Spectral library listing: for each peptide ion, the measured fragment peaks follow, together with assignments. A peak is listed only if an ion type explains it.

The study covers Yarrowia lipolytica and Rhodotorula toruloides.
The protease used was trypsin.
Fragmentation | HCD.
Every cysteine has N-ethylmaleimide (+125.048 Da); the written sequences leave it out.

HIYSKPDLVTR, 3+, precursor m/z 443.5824
[110.070, 227] = imm. H
[136.074, 999] = imm. Y
[175.118, 75] = y1+
[201.122, 55] = internal VT
[216.133, 68] = internal SK
[223.154, 220] = a2+
[233.091, 172] = internal YS-H2O
[251.101, 240] = internal YS
[251.149, 144] = b2+
[350.701, 126] = y6++
[375.234, 73] = y3+
[379.199, 142] = internal YSK
[396.202, 55] = b3-H2O+
[488.319, 155] = y4+
[531.285, 76] = y9-NH3++
[539.798, 109] = y9++
[596.341, 76] = y10++
[603.345, 150] = y5+
[700.399, 329] = y6+
[915.524, 59] = y8+
How sure: 0.99

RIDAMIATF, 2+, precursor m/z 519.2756
[120.080, 197] = imm. F
[145.096, 48] = internal AT-CO
[166.085, 409] = y1+
[173.091, 108] = internal AT
[249.122, 68] = y2-H2O+
[267.133, 430] = y2+
[320.160, 218] = y3-H2O+
[338.169, 32] = y3+
[350.694, 90] = b6++
[385.219, 48] = b3+
[386.212, 98] = b7++
[427.733, 17] = b8-H2O++
[433.244, 31] = y4-H2O+
[436.735, 93] = b8++
[456.256, 55] = b4+
[510.270, 666] = prec-H2O++
[559.300, 25] = a5+
[587.296, 491] = b5+
[672.386, 147] = a6+
[700.380, 760] = b6+
[743.422, 116] = a7+
[771.417, 999] = b7+
[844.472, 45] = a8+
[854.454, 132] = b8-H2O+
[872.463, 353] = b8+
How sure: 0.99